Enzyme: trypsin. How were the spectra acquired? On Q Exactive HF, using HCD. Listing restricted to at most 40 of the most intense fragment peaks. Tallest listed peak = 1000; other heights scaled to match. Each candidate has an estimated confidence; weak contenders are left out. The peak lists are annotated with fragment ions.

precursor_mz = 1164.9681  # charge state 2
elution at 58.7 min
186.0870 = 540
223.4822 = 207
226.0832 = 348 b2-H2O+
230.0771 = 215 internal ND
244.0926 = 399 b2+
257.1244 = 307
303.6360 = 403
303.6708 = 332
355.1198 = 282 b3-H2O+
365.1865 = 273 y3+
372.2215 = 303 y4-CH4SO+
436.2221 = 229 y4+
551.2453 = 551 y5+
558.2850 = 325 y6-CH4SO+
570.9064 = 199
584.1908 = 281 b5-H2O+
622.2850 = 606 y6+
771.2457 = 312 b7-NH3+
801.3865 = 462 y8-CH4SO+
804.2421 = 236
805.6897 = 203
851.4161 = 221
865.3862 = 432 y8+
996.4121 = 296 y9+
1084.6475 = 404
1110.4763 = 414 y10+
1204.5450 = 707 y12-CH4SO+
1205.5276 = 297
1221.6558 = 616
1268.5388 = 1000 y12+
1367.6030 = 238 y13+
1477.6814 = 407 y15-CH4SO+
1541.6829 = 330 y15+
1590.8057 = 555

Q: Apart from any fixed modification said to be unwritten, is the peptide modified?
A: Yes, it has oxidation on M20.

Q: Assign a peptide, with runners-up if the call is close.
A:
1. ENENDGESSVGTNMGWADAM(ox)AK	very high, 99%

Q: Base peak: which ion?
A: At m/z 1268.5388 the ion is y12+, which denotes the last 12 residues (GTNMGWADAMAK), charge 1+.

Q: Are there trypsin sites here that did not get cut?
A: None.

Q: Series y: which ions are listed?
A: y3, y4, y5, y6, y8, y9, y10, y12, y13 and y15.

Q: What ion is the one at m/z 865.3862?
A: m/z: 865.3862 | Ion: y8+ | Description: the last 8 residues (GWADAMAK), charge 1+